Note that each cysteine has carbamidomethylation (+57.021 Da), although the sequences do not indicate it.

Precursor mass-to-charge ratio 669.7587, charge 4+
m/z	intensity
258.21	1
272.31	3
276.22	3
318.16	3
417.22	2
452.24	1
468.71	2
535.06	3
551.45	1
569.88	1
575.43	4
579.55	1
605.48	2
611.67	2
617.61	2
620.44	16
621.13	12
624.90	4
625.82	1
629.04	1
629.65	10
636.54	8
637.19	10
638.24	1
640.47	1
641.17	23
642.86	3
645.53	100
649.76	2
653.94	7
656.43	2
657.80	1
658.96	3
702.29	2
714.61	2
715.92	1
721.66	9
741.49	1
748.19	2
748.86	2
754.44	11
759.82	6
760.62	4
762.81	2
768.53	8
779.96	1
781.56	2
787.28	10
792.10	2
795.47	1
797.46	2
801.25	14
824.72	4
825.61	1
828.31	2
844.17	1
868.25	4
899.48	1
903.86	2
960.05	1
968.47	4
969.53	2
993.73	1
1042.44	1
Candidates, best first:
1. M(ox)GLVNES(ph)DSEDSSEHDKDVDDEK (more likely than not, 70%)
2. M(ox)GLVNESDS(ph)EDSSEHDKDVDDEK (less likely, 30%)
Too few site-determining ions to place the modification firmly.
Observed mass: 2675.006 Da
Matched peaks for the first candidate: y2 276.22 | y13^2 759.82 | y20^3 787.28 | b3 318.16 | b11^2 637.19 | b21^3 801.25 | y19-H3PO4^3 721.66 | b17-H3PO4^3 620.44 | b21-H3PO4^3 768.53 | precursor-H3PO4^4 645.53

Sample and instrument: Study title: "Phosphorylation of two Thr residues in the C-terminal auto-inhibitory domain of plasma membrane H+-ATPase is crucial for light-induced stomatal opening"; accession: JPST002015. The sample is from Arabidopsis thaliana. Recorded for this sample: material: guard cell protoplasts; extract: phosphopeptides (HAMMOC enrichment). The digest was prepared with trypsin. The instrument used was LTQ Orbitrap. Low-resolution MS/MS; allow 0.5 m/z on fragment masses.